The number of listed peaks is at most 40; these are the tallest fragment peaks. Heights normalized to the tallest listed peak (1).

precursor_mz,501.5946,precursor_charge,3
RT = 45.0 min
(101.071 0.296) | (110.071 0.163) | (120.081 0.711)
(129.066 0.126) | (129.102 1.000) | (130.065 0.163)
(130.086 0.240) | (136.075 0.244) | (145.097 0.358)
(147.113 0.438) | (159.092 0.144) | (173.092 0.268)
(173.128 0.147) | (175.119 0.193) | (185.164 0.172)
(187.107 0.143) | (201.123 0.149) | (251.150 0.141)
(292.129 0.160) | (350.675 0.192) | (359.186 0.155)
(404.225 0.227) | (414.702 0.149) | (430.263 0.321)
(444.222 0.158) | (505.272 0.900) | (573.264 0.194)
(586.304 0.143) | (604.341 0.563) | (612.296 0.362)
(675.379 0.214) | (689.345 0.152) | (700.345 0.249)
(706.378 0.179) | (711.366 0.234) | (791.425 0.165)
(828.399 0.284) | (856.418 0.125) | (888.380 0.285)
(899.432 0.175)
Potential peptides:
- IHTSFNQAVTATGR, confident
Chemical formula: C64H103N21O21 | Calculated monoisotopic mass: 1501.7637 Da | Precursor error: -1.2 ppm | Explained intensity: 52% | Bonds covered: 8 of 13 | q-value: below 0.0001 | Protein: DNA polymerase I (polA, A0A6N2WWK5) | Observed mass: 1501.762 Da
Ion assignments:
(101.071 0.296) "imm Q" | (110.071 0.163) "imm H" | (120.081 0.711) "imm F"
(129.066 0.126) "?" | (129.102 1.000) "?" | (130.065 0.163) "?"
(130.086 0.240) "?" | (136.075 0.244) "?" | (145.097 0.358) "TA-CO internal"
(147.113 0.438) "?" | (159.092 0.144) "?" | (173.092 0.268) "TA internal"
(173.128 0.147) "VT-CO internal" | (175.119 0.193) "y1" | (185.164 0.172) "?"
(187.107 0.143) "?" | (201.123 0.149) "VT internal" | (251.150 0.141) "b2"
(292.129 0.160) "?" | (350.675 0.192) "b6²⁺" | (359.186 0.155) "?"
(404.225 0.227) "y4" | (414.702 0.149) "b7²⁺" | (430.263 0.321) "?"
(444.222 0.158) "?" | (505.272 0.900) "y5" | (573.264 0.194) "?"
(586.304 0.143) "b5" | (604.341 0.563) "y6" | (612.296 0.362) "?"
(675.379 0.214) "y7" | (689.345 0.152) "?" | (700.345 0.249) "b6"
(706.378 0.179) "?" | (711.366 0.234) "?" | (791.425 0.165) "?"
(828.399 0.284) "b7" | (856.418 0.125) "?" | (888.380 0.285) "?"
(899.432 0.175) "b8"

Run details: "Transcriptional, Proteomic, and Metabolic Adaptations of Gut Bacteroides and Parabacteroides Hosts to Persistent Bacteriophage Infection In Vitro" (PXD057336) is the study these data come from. Protease used: trypsin. Setup: Orbitrap Exploris 480, HCD.